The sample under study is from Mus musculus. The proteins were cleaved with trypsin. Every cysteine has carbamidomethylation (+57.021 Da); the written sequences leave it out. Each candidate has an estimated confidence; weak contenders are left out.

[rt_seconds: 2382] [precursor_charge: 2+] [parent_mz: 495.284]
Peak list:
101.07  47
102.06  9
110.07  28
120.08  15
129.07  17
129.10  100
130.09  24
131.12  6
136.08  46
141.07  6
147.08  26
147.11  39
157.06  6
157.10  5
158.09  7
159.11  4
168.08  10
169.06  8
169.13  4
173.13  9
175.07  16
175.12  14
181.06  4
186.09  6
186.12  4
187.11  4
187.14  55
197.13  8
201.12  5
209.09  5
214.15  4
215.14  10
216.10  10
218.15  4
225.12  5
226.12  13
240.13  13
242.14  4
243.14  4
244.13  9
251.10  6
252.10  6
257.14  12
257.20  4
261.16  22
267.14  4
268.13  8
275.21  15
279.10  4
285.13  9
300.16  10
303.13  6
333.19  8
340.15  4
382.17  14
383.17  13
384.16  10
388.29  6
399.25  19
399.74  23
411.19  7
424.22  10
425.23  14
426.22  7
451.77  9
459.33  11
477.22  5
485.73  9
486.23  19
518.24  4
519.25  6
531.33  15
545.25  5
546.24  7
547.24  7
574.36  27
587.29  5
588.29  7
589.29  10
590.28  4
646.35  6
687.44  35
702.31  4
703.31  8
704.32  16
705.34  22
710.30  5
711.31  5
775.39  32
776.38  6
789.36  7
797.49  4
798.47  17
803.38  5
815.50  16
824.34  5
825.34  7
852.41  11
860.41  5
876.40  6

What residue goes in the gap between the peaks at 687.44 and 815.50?
Here the gap is 128.06, a match for glutamine (Q) with its residue mass of 128.06.

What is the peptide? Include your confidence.
SSQLDALKK (0.99)

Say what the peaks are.
Q immonium at 101.07 | y1-H2O at 129.10 | y1-NH3 at 130.09 | a2 at 147.08 | y1 at 147.11 | b2-H2O at 157.06 | b2 at 175.07 | y2-H2O at 257.20 | y2 at 275.21 | internal-LDA at 300.16 | b3 at 303.13 | y3 at 388.29 | y7-H2O(2+) at 399.25 | y7-NH3(2+) at 399.74 | y8(2+) at 451.77 | y4 at 459.33 | y5 at 574.36 | y6 at 687.44 | y7-H2O at 797.49 | y7-NH3 at 798.47 | y7 at 815.50